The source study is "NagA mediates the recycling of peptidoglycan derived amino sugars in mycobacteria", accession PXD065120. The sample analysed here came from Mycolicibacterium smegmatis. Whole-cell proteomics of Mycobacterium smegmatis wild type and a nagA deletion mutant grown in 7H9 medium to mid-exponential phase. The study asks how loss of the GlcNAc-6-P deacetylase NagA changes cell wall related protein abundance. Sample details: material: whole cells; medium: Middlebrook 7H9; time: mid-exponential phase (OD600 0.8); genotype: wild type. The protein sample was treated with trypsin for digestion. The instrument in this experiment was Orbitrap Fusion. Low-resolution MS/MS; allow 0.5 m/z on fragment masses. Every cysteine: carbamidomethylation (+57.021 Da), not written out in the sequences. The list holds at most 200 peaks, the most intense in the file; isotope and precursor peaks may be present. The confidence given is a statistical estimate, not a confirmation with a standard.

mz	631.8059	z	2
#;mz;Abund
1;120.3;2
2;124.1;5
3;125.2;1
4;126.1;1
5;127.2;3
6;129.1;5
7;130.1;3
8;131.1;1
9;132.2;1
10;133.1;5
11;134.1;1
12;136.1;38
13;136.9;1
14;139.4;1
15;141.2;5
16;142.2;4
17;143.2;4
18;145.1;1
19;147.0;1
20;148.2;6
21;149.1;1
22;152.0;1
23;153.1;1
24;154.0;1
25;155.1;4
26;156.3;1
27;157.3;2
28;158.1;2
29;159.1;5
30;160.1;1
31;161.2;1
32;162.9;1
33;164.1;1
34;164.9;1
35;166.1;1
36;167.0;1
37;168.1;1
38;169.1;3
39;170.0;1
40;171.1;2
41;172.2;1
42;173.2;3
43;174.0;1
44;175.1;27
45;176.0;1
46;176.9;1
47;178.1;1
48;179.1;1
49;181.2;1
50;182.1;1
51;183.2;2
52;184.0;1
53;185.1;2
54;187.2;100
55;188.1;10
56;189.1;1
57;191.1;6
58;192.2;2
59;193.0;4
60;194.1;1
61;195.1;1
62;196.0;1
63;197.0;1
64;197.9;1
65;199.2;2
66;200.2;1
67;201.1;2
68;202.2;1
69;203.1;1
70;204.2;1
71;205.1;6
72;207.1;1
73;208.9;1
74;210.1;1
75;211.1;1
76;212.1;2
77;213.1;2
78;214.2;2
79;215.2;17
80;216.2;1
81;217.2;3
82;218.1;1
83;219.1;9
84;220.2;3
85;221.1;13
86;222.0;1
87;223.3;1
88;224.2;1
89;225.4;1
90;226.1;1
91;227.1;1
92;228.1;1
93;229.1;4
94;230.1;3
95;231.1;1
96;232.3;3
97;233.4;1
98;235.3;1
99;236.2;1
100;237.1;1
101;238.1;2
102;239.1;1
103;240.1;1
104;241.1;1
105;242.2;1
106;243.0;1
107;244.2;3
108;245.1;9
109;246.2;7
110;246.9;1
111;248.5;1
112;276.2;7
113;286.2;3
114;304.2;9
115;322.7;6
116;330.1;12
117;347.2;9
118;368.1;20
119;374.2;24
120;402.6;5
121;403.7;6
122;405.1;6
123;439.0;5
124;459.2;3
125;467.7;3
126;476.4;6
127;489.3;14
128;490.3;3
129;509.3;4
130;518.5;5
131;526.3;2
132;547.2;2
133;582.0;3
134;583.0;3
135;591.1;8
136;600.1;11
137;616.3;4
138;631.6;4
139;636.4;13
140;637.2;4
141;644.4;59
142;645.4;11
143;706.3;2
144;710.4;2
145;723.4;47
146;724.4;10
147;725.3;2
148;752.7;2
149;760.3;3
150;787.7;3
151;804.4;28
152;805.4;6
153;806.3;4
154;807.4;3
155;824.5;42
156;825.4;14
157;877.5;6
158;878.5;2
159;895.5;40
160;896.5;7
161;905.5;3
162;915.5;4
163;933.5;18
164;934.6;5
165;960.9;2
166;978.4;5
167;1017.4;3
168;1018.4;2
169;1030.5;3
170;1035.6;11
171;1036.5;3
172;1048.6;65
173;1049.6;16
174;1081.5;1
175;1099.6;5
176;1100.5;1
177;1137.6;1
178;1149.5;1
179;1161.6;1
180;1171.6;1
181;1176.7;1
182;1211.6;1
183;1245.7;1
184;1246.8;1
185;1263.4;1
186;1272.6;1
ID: TIDECPTVTAR
Assignment confidence: confident, 99%
Calculated monoisotopic mass: 1261.5973 Da
Error: -0.0 ppm
Share of listed intensity explained: 38%
Source protein: citrate synthase (unknown stereospecificity) (MSMEG_5676, A0R421)
Measured neutral mass: 1261.597 Da
Order not shown by the fragments: T1-I2, T7-V8
Fragment annotation: 175.1 y1, 347.2 y3, 547.2 y5, 644.4 y6, 804.4 y7, 933.5 y8, 1048.6 y9, 215.2 b2, 330.1 b3, 459.2 b4, 1017.4 b9, 158.1 y1-NH3, 229.1 y2-NH3, 915.5 y8-H2O, 1030.5 y9-H2O, 187.2 a2, 645.4 y6 13C, 805.4 y7 13C, 934.6 y8 13C, 1018.4 b9 13C, 1049.6 y9 13C